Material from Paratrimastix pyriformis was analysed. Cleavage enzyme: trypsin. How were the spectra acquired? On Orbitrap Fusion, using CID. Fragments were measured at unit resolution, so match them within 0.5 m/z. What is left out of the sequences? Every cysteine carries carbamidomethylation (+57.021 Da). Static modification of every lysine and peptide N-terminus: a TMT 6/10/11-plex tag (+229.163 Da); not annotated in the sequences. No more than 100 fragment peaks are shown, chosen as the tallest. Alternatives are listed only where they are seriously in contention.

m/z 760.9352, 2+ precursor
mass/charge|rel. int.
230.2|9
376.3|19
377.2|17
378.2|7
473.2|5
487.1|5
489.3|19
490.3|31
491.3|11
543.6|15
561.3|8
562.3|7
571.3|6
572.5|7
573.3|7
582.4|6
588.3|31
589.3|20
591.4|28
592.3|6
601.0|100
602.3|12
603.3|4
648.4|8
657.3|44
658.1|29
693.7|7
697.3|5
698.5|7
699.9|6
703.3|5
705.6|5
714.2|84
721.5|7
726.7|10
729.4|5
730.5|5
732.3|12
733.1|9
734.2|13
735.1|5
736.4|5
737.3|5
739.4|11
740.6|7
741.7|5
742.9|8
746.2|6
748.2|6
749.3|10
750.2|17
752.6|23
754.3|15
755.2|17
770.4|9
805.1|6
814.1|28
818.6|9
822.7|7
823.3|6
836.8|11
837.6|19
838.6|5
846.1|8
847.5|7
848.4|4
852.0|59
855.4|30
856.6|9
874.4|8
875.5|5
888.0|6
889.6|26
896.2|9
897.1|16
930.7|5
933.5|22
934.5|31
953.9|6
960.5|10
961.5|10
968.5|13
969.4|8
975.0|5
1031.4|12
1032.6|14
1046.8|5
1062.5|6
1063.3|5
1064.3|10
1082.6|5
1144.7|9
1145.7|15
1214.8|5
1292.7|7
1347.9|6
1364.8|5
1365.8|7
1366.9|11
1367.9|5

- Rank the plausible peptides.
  {"FLASGLDQTLAR": "99%"}

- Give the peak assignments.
  588.3 = y(5), 703.3 = y(6), 960.5 = y(9), 1031.4 = y(10), 490.3 = b(2), 561.3 = b(3), 648.4 = b(4), 818.6 = b(6), 933.5 = b(7), 571.3 = y(5)-NH3, 855.4 = y(8)-H2O, 1145.7 = b(9)-NH3, 1144.7 = y(11) or b(9)-H2O, 491.3 = b(2) iso1, 856.6 = y(8)-H2O iso1

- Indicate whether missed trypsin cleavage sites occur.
  It has none.